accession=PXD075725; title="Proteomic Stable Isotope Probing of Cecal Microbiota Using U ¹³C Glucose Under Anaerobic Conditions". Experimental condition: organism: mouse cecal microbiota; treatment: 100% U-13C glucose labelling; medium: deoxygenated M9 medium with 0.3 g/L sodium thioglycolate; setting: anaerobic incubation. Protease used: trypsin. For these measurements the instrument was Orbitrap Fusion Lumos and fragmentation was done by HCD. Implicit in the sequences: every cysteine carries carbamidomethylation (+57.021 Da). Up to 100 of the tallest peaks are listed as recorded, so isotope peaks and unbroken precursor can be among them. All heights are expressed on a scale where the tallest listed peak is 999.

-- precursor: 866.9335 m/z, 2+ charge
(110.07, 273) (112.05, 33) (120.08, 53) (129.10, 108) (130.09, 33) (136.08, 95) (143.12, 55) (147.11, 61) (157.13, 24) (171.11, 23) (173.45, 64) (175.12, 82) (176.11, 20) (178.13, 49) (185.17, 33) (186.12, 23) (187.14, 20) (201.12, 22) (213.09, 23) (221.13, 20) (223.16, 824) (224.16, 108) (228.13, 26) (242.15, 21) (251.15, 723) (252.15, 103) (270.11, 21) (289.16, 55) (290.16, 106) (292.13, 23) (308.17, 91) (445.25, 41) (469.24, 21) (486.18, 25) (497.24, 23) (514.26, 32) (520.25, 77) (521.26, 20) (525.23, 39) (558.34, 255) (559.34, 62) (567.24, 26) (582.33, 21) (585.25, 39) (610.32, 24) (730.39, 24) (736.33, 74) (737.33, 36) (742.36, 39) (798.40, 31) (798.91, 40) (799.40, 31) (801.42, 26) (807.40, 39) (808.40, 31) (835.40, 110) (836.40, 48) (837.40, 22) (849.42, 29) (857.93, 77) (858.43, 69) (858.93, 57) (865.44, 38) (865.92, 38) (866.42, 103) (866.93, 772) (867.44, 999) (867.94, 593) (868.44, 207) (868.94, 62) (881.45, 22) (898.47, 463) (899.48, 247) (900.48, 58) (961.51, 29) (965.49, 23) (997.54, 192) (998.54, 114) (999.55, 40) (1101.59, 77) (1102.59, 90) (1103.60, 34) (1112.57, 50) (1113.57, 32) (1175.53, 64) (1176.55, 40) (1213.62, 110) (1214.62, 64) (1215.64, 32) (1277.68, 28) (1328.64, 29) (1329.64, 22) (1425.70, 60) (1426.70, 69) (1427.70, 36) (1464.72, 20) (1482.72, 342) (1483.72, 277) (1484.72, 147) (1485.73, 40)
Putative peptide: HIGPDTDVPAGDIGVGGR - very strong
Precursor mass error: -0.9 ppm | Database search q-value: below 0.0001 | Neutral mass: 1731.852 Da
Fragment matches: 110.07 = immonium H, 143.12 = internal-IG-CO, 171.11 = internal-IG, 175.12 = y1, 213.09 = internal-PD, 223.16 = a2, 224.16 = a2 isotope, 251.15 = b2, 252.15 = b2 isotope, 270.11 = internal-GPD, 289.16 = y3, 290.16 = b3-H2O, 308.17 = b3, 445.25 = y5, 520.25 = b5, 521.26 = b5 isotope, 558.34 = y6, 559.34 = y6 isotope, 730.39 = y8, 736.33 = b7, 737.33 = b7 isotope, 742.36 = b16-H2O^2, 798.40 = y17^2, 798.91 = y17^2 isotope, 799.40 = y17^2 2nd isotope, 801.42 = y9, 807.40 = a8, 808.40 = a8 isotope, 835.40 = b8, 836.40 = b8 isotope, 837.40 = b8 2nd isotope, 857.93 = p-H2O^2, 858.43 = p-H2O^2 isotope, 858.93 = p-H2O^2 2nd isotope, 866.93 = p^2, 867.44 = p^2 isotope, 867.94 = p^2 2nd isotope, 868.44 = p^2 3rd isotope, 881.45 = y10-NH3, 898.47 = y10, 899.48 = y10 isotope, 900.48 = y10 2nd isotope, 997.54 = y11, 998.54 = y11 isotope, 999.55 = y11 2nd isotope, 1112.57 = y12, 1113.57 = y12 isotope, 1175.53 = b12, 1176.55 = b12 isotope, 1213.62 = y13, 1214.62 = y13 isotope, 1215.64 = y13 2nd isotope, 1328.64 = y14, 1329.64 = y14 isotope, 1425.70 = y15, 1426.70 = b15-H2O, 1427.70 = b15-H2O isotope, 1464.72 = y16-H2O, 1482.72 = y16, 1483.72 = y16 isotope, 1484.72 = y16 2nd isotope, 1485.73 = y16 3rd isotope